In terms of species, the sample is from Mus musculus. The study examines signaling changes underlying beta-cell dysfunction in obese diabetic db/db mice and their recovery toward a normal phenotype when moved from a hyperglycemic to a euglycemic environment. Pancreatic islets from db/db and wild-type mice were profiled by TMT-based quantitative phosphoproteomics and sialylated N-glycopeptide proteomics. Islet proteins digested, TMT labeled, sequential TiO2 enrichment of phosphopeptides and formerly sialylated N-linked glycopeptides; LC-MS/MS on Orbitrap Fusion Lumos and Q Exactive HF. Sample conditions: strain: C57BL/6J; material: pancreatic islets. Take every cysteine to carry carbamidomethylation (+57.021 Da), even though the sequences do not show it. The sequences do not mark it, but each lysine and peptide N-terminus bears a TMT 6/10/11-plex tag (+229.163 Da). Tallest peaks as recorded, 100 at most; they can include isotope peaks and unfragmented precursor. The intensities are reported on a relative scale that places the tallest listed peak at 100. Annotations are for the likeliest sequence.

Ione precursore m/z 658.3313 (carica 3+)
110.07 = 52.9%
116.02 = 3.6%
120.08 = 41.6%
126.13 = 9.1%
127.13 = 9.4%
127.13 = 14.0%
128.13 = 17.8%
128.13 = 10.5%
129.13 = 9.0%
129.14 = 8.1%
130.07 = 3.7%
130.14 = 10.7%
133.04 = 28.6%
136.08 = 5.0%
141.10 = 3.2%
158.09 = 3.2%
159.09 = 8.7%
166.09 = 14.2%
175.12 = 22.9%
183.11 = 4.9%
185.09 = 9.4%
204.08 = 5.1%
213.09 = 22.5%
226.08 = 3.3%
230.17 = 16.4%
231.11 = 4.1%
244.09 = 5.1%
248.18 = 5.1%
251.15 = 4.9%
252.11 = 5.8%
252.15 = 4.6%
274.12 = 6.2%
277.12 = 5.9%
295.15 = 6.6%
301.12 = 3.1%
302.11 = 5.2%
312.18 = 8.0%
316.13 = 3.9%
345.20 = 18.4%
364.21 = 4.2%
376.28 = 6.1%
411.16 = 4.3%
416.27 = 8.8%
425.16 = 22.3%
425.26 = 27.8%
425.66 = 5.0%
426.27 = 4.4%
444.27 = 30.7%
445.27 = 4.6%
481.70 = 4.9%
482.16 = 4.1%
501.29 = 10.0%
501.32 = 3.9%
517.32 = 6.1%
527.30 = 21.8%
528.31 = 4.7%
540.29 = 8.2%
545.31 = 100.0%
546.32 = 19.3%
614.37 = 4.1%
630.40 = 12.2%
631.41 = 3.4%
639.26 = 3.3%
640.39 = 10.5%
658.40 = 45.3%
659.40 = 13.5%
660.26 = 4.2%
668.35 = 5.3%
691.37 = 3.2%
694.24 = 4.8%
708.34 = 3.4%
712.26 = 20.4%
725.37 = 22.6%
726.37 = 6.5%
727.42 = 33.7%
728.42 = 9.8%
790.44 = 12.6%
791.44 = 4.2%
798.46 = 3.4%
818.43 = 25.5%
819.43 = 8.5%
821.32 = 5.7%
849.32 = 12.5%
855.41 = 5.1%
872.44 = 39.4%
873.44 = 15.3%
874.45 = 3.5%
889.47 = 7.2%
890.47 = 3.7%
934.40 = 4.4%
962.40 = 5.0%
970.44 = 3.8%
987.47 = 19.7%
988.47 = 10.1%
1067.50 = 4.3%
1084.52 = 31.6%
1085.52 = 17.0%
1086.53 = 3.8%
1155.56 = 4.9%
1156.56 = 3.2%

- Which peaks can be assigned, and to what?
  175.12: y(1) +R; 312.18: y(2) +H; 425.26: y(3) +L; 540.29: y(4) +D; 668.35: y(5) +Q; 725.37: y(6) +G; 872.44: y(7) +F; 987.47: y(8) +D; 1084.52: y(9) +P; 1155.56: y(10) +A; 345.20: b(1) +N(+0.98); 444.27: b(2) +V; 545.31: b(3) +T; 818.43: b(5) +IC; 889.47: b(6) +A; 158.09: y(1)-NH3; 295.15: y(2)-NH3; 708.34: y(6)-NH3; 855.41: y(7)-NH3; 970.44: y(8)-NH3; 1067.50: y(9)-NH3; 527.30: b(3)-H2O; 640.39: b(4)-H2O; 416.27: a(2); 517.32: a(3); 790.44: a(5); 185.09: internal PD-CO; 213.09: internal PD; 244.09: internal QD; 251.15: internal LH; 274.12: internal IC; 301.12: internal GQD; 660.26: internal PDFGQD; 110.07: imm H; 120.08: imm F; 133.04: imm C(cam); 230.17: whole tag; 126.13: reporter; 127.13: reporter; 127.13: reporter; 128.13: reporter; 128.13: reporter; 129.13: reporter; 129.14: reporter; 130.14: reporter; 426.27: y(3) isotope; 445.27: b(2) isotope; 528.31: b(3)-H2O isotope; 546.32: b(3) isotope; 726.37: y(6) isotope; 791.44: a(5) isotope; 819.43: b(5) isotope; 873.44: y(7) isotope; 874.45: y(7) 2nd isotope; 890.47: b(6) isotope; 988.47: y(8) isotope; 1085.52: y(9) isotope; 1086.53: y(9) 2nd isotope; 1156.56: y(10) isotope

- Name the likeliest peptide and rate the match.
  N(+0.98)VTICAPDFGQDLHR [0.99]

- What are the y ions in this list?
  y1, y2, y3, y4, y5, y6, y7, y8, y9 and y10.

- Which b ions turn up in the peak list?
  b1, b2, b3, b5 and b6.

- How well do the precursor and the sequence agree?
  Computed m/z 658.3298, giving +2.3 ppm error.